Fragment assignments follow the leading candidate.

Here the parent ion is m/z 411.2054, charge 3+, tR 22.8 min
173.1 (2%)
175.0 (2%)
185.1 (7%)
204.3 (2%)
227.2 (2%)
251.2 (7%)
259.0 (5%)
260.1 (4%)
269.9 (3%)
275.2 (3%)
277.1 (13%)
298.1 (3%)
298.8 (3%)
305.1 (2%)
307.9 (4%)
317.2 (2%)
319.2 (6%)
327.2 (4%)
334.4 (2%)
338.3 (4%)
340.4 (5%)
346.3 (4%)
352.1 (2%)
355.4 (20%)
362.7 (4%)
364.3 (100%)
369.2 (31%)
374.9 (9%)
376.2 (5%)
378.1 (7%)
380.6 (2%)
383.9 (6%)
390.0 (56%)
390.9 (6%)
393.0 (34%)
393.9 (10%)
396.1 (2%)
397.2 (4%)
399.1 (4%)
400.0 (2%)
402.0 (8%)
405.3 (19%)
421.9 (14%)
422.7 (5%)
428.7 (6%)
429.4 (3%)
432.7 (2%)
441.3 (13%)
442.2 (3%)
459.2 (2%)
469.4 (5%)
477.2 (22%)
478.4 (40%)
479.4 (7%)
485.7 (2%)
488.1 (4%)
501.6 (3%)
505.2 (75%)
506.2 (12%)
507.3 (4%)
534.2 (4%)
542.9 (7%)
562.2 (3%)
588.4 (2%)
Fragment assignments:
275.2	y3
376.2	y4
477.2	y5
364.3	y7(2+)
421.9	y8(2+)
478.4	y9(2+)
277.1	b2
390.0	b3
505.2	b4
355.4	y7-H2O(2+)
369.2	b6-H2O(2+)
405.3	precursor-H2O(3+)
390.9	b3 13C
506.2	b4 13C
Peptide: M[+15.9949]EIDIHTTAGK
Estimated probability: 99%
Next best: none
Cleavages seen: 6 of 10
Neutral mass: 1230.594 Da

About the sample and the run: The sample under study is from Cutibacterium granulosum DSM 20700. Proteolysis was carried out with trypsin. The mass spectrometer used was Orbitrap Fusion Lumos, with CID as the fragmentation method. Fragments were measured at unit resolution, so match them within 0.5 m/z.